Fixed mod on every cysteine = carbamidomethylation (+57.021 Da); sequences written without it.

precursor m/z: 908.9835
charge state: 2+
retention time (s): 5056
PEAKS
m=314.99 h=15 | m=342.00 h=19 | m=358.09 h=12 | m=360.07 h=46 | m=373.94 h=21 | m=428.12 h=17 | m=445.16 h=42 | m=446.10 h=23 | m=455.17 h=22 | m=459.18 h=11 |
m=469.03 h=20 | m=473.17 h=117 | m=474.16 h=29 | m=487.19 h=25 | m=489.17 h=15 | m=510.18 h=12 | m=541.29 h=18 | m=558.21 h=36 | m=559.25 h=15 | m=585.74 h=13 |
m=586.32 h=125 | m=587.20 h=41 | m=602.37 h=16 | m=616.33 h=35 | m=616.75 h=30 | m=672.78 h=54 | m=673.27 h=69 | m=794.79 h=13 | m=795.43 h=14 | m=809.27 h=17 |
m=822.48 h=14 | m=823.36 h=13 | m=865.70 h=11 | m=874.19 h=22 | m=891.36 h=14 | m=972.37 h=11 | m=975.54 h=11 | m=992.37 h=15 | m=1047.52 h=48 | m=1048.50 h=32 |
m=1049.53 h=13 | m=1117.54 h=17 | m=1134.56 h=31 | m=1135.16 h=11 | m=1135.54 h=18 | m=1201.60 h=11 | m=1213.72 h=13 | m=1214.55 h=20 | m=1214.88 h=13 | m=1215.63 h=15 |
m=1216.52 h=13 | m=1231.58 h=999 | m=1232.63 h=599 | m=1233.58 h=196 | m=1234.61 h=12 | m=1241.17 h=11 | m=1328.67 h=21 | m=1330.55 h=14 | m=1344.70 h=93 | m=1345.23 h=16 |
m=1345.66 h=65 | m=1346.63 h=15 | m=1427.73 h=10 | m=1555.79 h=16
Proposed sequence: VEMIIPSPQGYLVQSR (high, 99%)
Modifications: none; Calculated monoisotopic mass: 1815.9553 Da; Precursor mass error: -1.6 ppm; Matched intensity: 72%; Precursor neutral mass: 1815.952 Da; Residues whose order the peaks leave open: V1-M3, P8-Y11, S15-R16
Fragment annotation:
* 602.37 = y5
* 1047.52 = y9
* 1134.56 = y10
* 1231.58 = y11
* 616.33 = y11^2
* 1344.70 = y12
* 672.78 = y12^2
* 360.07 = b3
* 473.17 = b4
* 586.32 = b5
* 1328.67 = b12
* 1427.73 = b13
* 1555.79 = b14
* 1214.55 = y11-NH3
* 455.17 = b4-H2O
* 445.16 = a4
* 558.21 = a5
* 474.16 = b4 M+1
* 587.20 = b5 M+1
* 1048.50 = y9 M+1
* 1232.63 = y11 M+1

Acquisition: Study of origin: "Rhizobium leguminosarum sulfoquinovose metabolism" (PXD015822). Species of origin: Rhizobium cf. leguminosarum. Proteins were proteolysed with trypsin. Peptides were fragmented with CID and the spectra were recorded on LTQ Orbitrap Elite. Fragment tolerance: 0.5 m/z.